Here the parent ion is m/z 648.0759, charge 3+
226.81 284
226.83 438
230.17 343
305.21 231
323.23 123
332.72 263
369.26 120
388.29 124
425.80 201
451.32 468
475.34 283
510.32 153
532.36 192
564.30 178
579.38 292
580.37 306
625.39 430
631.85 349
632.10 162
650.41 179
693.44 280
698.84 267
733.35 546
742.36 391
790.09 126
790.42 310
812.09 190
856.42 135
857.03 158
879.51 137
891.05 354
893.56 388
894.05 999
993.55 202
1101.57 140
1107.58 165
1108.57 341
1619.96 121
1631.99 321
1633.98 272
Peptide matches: {"[+304.2071]-K[+304.2071]LVNADIEK[+304.2071]": "probable, 90%", "[+304.2071]-K[+304.2071]LVNADLEK[+304.2071]": "unlikely, 5%"}
The I/L forms fit the peaks equally well.
Molecular formula: C69[13C]21H155N15[15N]6O24 | Precursor mass error: -1.1 ppm | Matched intensity: 26% | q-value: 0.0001
Peak assignments for the leading candidate:
ion	m/z
cleaved tag	305.21
b1++	369.26
b2++	425.80
y1	451.32
b3++	475.34
b4++	532.36
y2	580.37
b6++	625.39
y3	693.44
y5	879.51
y6	993.55

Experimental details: Digestion was done with trypsin. Note that the instrument was Orbitrap Fusion Lumos.